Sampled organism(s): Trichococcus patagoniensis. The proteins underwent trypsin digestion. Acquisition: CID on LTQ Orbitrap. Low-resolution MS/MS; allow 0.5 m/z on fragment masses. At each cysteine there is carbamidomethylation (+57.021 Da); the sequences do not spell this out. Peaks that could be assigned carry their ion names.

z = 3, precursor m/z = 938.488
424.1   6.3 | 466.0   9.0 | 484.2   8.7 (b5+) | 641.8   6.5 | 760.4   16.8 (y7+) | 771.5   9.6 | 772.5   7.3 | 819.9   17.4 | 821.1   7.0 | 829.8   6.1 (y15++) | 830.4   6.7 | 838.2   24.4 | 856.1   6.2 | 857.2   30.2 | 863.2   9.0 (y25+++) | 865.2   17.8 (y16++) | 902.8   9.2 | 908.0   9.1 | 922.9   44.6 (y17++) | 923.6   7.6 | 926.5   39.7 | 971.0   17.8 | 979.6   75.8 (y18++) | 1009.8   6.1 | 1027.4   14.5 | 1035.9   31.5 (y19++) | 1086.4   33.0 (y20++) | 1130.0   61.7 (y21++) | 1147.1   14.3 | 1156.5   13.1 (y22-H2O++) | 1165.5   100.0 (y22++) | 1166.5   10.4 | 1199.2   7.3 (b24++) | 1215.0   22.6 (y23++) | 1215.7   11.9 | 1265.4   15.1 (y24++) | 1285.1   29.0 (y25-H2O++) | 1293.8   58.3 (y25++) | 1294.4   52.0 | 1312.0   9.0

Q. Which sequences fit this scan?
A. LIGTVASTILDADGNEIKEIGGNDQNR
Reliability: 99%

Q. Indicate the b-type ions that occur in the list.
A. b5 and b24.

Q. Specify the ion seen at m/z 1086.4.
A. m/z 1086.4 represents y20++, namely the last 20 residues (TILDADGNEIKEIGGNDQNR), charge 2+.